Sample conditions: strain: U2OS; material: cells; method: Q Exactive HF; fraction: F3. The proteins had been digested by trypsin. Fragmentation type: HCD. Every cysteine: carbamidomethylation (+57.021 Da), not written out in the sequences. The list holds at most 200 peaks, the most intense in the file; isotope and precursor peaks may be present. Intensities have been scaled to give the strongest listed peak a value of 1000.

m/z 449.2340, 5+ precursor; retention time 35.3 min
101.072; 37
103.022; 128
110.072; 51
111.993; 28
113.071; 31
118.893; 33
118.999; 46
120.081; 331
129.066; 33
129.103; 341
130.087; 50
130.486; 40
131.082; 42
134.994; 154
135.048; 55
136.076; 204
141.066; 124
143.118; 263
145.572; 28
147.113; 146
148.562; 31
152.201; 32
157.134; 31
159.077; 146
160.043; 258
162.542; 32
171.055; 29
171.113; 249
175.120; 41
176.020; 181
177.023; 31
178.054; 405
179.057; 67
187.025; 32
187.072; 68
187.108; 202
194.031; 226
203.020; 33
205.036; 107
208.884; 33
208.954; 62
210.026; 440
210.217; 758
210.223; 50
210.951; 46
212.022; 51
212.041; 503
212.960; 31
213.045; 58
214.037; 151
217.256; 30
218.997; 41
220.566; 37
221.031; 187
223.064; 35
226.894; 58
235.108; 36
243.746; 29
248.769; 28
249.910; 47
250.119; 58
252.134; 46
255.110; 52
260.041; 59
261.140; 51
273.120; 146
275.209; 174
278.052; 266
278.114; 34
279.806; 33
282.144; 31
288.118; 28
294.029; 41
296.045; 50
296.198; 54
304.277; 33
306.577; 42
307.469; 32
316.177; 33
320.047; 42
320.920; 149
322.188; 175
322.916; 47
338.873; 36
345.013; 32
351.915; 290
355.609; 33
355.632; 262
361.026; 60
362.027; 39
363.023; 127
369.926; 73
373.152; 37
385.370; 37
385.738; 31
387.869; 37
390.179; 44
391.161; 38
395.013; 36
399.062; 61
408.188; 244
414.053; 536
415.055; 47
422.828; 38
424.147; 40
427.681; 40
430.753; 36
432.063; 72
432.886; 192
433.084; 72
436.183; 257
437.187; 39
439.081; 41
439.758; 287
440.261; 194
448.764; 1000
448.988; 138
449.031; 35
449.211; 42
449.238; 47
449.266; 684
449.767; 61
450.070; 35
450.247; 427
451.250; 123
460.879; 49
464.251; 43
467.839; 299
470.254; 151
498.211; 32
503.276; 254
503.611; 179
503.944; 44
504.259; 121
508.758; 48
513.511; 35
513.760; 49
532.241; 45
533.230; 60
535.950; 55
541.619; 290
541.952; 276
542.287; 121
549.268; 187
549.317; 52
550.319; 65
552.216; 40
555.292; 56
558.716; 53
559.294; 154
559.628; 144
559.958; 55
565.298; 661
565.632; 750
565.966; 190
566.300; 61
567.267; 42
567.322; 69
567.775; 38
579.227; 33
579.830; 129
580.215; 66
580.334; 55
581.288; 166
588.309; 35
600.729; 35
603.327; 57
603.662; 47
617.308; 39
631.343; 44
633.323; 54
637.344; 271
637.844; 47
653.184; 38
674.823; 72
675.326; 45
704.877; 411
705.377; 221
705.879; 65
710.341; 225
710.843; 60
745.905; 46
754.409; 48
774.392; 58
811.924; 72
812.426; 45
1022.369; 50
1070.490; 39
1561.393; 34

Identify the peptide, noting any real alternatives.
GTNYLADVFEKKDKNEDKK
Conf.: 99%

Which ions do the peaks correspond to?
120.08: immonium F, 129.10: y(1)-H2O, 130.09: y(1)-NH3, 131.08: a(2), 136.08: immonium Y, 141.07: b(2)-H2O, 147.11: y(1), 159.08: b(2), 187.11: y(3)-NH3++, 255.11: b(3)-H2O, 273.12: b(3), 275.21: y(2), 408.19: a(4), 436.18: b(4), 437.19: b(4) 13C, 470.25: y(11)+++, 503.28: y(12)+++, 503.61: y(12)+++ 13C, 503.94: y(12)+++ 13C2, 532.24: b(5)-NH3, 541.62: y(13)+++, 541.95: y(13)+++ 13C, 542.29: y(13)+++ 13C2, 549.27: b(5), 565.30: y(14)+++, 565.63: y(14)+++ 13C, 565.97: y(14)+++ 13C2, 566.30: y(14)+++ 13C3, 631.34: y(10)++, 633.32: y(5), 704.88: y(11)++, 705.38: y(11)++ 13C, 705.88: y(11)++ 13C2, 745.91: y(12)-NH3++, 754.41: y(12)++, 811.92: y(13)++, 812.43: y(13)++ 13C

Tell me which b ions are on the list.
b2, b3, b4 and b5.

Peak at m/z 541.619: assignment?
m/z 541.619 is due to y(13)+++, that is, the last 13 residues (DVFEKKDKNEDKK), charge 3+.